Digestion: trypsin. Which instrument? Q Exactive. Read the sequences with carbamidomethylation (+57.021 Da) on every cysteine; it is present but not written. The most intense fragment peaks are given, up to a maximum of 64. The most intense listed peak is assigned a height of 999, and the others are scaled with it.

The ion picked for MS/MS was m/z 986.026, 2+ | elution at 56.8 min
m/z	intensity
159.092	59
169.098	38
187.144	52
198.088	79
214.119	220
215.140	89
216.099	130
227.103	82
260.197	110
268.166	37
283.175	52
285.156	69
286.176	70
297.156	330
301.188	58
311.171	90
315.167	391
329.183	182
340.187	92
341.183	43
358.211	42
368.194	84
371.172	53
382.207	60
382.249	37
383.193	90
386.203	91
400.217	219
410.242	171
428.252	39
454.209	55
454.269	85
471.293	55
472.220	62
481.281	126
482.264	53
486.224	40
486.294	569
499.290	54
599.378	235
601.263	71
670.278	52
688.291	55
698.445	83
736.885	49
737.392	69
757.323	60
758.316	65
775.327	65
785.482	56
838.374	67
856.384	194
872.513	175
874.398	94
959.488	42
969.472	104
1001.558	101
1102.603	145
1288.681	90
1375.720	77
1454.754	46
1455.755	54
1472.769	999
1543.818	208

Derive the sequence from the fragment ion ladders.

The precursor has m/z 986.026 and charge 2+, which gives a neutral mass of 1970.037 Da.

Here is the y series, read from the C-terminus and starting from water plus a proton (19.018):
y2 260.197: +241.179 = a gap consistent with K + L/I
y4 486.294: +226.097 = a gap consistent with E + P
y5 599.378: +113.084 = L/I
y6 698.445: +99.067 = V
y7 785.482: +87.037 = S
y8 872.513: +87.031 = S
y9 1001.558: +129.045 = E
y10 1102.603: +101.045 = T
y11 1288.681: +186.078 = W
y12 1375.720: +87.039 = S
y13 1472.769: +97.049 = P
y14 1543.818: +71.049 = A
Whole peptide (MH+) minus the last y ion: 427.23 = a gap (residues unknown)

Beginning at a proton (1.007), read the b ions from the N-terminus:
b2 214.119: +213.112 = a gap consistent with G + R, or N + V
b3 315.167: +101.048 = T
b4 428.252: +113.085 = L/I
b5 499.290: +71.038 = A

These steps get as far as [gap 213.112]TLAPSWTESSVL[gap 226.097][gap 241.179], leaving the gaps open. Read L as L or I.

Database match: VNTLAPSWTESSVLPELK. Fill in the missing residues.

Gap 213.112 -> VN (213.111)
Gap 226.097 -> PE (226.095)
Gap 241.179 -> LK (241.179)
Its calculated mass is 1970.036 Da, and the precursor gives 1970.037.

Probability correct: 99%
Assignments:
159.092: imm(W)
169.098: int. AP
187.144: int. TL-CO
198.088: int. NT-H2O
214.119: b2
215.140: int. TL
216.099: int. NT
227.103: int. PE
260.197: y2
268.166: int. TLA-H2O
286.176: int. TLA
297.156: b3-H2O
311.171: int. NTL-H2O
315.167: b3
329.183: int. NTL
340.187: int. LPE
371.172: int. PSW
410.242: b4-H2O
428.252: b4
471.293: a5
472.220: int. PSWT
481.281: b5-H2O
482.264: b5-NH3
486.294: y4
499.290: b5
599.378: y5
601.263: int. PSWTE
698.445: y6
736.885: y13++
737.392: y13++ iso1
785.482: y7
872.513: y8
1001.558: y9
1102.603: y10
1288.681: y11
1375.720: y12
1454.754: y13-H2O
1455.755: y13-NH3
1472.769: y13
1543.818: y14